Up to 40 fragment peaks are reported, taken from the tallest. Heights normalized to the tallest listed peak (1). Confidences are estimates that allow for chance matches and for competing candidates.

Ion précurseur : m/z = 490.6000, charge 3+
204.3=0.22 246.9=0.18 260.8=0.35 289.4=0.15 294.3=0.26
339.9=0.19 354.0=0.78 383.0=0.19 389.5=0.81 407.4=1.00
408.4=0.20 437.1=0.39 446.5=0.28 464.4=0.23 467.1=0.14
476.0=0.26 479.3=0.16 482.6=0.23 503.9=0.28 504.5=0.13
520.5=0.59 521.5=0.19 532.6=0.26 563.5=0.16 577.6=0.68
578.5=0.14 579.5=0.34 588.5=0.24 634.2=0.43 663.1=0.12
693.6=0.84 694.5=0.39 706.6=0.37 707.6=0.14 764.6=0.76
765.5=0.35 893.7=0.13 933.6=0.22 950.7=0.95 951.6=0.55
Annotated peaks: y2 = 204.3 | b4 2+ = 260.8 | b5 2+ = 289.4 | b2 = 294.3 | b6 2+ = 354.0 | y7 2+ = 383.0 | b7 2+ = 389.5 | b3 = 407.4 | b3 isotope = 408.4 | b8 2+ or y4-H2O = 446.5 | y4 = 464.4 | y9-H2O 2+ = 467.1 | y9 2+ = 476.0 | b9 2+ = 503.9 | b4 = 520.5 | b4 isotope = 521.5 | y10 2+ = 532.6 | b10 2+ or b5 = 577.6 | y5 = 579.5 | b11 2+ = 634.2 | y6 = 693.6 | y6 isotope = 694.5 | b6 = 706.6 | b6 isotope = 707.6 | y7 = 764.6 | y7 isotope = 765.5 | y8 = 893.7 | y9-NH3 = 933.6 | y9 = 950.7 | y9 isotope = 951.6
Peptide call: RHILGEANDFIGK (99%)
Modified residues: none
Monoisotopic mass: 1468.7787 Da
Backbone bonds with an ion: 9 of 12
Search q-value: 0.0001
Observed mass: 1468.778 Da
Residues the ladder does not order: R1-H2, F10-I11, G12-K13

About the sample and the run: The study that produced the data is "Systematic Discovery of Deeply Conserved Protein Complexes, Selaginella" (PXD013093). The biological material was derived from Selaginella moellendorffii. Sample details: run type: fraction series; material: green tissue; extract: native protein extract, size exclusion chromatography; fraction: SEC fraction 26. Proteins were subjected to digestion with trypsin. Spectra were acquired on Orbitrap Fusion Lumos. Fragment tolerance: 0.5 m/z.